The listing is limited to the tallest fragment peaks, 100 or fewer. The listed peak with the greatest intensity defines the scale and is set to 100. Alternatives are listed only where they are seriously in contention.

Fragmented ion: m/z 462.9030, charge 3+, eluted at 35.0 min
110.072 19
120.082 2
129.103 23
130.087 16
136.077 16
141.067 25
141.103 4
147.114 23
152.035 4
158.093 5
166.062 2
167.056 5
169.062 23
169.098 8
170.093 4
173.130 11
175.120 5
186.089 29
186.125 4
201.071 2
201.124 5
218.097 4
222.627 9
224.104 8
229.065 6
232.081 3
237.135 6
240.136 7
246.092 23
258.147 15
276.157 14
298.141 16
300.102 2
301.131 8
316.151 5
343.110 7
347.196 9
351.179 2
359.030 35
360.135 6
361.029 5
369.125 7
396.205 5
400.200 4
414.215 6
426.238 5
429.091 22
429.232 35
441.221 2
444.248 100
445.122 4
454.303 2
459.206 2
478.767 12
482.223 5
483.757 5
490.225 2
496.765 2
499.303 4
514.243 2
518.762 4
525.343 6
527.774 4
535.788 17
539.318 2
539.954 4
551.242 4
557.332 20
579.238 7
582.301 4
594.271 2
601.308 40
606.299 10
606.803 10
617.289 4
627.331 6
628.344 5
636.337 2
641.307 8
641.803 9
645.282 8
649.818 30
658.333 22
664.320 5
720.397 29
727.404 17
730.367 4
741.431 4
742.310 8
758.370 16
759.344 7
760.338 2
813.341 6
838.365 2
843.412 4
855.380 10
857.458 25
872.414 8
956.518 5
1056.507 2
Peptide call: ANMNVHYIPAEK
Certainty: secure, 99%
Modified residues: none; Elemental formula: C61H95N17O18S; Calculated mass: 1385.6762 Da; Source protein: MSL complex subunit 3 (MSL3, Q8N5Y2); Residues: 238-249; Observed mass: 1385.687 Da
Identified fragments:
110.072  imm H
129.103  y1-H2O
130.087  y1-NH3
136.077  imm Y
141.103  int PA-CO
147.114  y1
158.093  a2
169.062  b2-NH3
169.098  int PA
186.089  b2
218.097  int NM-CO
222.627  y4++
237.135  int VH
246.092  int NM
258.147  y2-H2O
276.157  y2
298.141  int PAE
300.102  b3-NH3
301.131  int HY
347.196  y3
351.179  int NVH
360.135  int NMN
400.200  int VHY
414.215  int HYI
426.238  y4-H2O
429.232  y7++
444.248  y4
459.206  int NMNV
478.767  y8++
482.223  int MNVH
514.243  int NVHY
535.788  y9++
539.318  y5-H2O
557.332  y5
601.308  y10++
649.818  y11-NH3++
658.333  y11++
720.397  y6
813.341  b7-NH3
857.458  y7
956.518  y8

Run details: Source organism: Homo sapiens. Fragmented using HCD.